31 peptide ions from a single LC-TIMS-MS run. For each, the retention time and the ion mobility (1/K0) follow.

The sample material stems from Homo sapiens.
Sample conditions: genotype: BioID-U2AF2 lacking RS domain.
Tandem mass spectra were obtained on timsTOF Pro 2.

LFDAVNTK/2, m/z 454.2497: 46.0 min, 1/K0 0.824
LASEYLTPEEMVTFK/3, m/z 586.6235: 81.7 min, 1/K0 0.840
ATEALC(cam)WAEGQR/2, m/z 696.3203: 55.9 min, 1/K0 1.003
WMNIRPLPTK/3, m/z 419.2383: 57.5 min, 1/K0 0.812
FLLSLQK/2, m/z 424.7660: 64.0 min, 1/K0 0.804
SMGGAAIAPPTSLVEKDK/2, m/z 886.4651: 59.2 min, 1/K0 1.175
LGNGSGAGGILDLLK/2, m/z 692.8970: 91.8 min, 1/K0 0.985
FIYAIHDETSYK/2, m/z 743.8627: 54.0 min, 1/K0 1.059
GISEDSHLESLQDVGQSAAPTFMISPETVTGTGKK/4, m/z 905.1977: 80.9 min, 1/K0 1.094
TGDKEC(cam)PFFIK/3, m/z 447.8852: 53.5 min, 1/K0 0.802
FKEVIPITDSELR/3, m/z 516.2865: 65.5 min, 1/K0 0.824
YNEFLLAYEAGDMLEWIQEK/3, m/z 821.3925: 105.4 min, 1/K0 1.034
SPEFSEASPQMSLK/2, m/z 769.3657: 59.1 min, 1/K0 1.103
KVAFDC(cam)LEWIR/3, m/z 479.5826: 73.8 min, 1/K0 0.798
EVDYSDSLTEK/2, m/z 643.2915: 46.0 min, 1/K0 0.971
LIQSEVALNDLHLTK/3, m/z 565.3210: 68.9 min, 1/K0 0.907
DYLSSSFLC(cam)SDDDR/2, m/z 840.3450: 73.0 min, 1/K0 1.087
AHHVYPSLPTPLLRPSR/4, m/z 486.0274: 56.6 min, 1/K0 0.868
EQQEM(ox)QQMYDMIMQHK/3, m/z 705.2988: 63.9 min, 1/K0 0.953
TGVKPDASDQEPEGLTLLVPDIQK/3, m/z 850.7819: 80.6 min, 1/K0 0.975
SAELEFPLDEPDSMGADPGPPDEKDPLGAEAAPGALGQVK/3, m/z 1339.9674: 88.2 min, 1/K0 1.212
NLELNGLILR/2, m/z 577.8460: 78.4 min, 1/K0 0.938
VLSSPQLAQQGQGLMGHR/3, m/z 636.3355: 57.0 min, 1/K0 0.920
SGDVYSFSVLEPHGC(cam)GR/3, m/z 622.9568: 65.1 min, 1/K0 0.952
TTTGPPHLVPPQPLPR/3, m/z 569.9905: 58.9 min, 1/K0 0.909
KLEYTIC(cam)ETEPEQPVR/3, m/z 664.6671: 54.8 min, 1/K0 0.931
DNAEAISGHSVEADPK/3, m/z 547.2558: 36.8 min, 1/K0 0.858
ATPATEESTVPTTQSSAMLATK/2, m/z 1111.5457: 57.1 min, 1/K0 1.244
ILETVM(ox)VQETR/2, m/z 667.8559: 51.9 min, 1/K0 0.980
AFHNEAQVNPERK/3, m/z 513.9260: 31.3 min, 1/K0 0.830
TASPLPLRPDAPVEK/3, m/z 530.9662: 55.6 min, 1/K0 0.889